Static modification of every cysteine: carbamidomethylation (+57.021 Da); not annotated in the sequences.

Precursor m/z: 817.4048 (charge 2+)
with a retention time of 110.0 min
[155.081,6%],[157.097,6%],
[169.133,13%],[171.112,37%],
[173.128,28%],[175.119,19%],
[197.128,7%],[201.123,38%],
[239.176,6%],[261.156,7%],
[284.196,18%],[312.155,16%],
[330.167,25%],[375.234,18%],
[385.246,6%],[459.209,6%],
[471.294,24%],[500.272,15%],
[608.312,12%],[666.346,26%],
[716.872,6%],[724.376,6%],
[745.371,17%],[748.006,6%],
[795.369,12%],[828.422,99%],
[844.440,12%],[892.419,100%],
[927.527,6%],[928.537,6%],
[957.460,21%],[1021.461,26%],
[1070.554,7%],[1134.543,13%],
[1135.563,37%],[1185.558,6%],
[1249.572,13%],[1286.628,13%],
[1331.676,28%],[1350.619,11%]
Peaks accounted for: 175.119 [y1], 795.369 [y7], 892.419 [y8], 1021.461 [y9], 1134.543 [y10], 1249.572 [y11], 1350.619 [y12], 171.112 [b2], 284.196 [b3], 385.246 [b4], 500.272 [b5], 312.155 [LTD-H2O internal], 330.167 [LTD internal], 459.209 [TDLE internal]
Proposed peptide: AVLTDLEPGTM(diox)DAIR, high, 85%
Theoretical neutral mass: 1632.8029 Da
Mass error: -4.8 ppm
Share of listed intensity explained: 41%
Backbone bonds with an ion: 8 of 14
Residues whose order the peaks leave open: A1-V2, G9-I14

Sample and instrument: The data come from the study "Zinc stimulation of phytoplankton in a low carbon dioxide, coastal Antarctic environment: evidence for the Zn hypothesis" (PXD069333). The sample: organism: marine phytoplankton community (marine metagenome); material: seawater particulate biomass on GFF filter; setting: coastal Antarctic surface ocean, shipboard incubation; treatment: unamended control. Digest: trypsin. Data acquired on Orbitrap Fusion.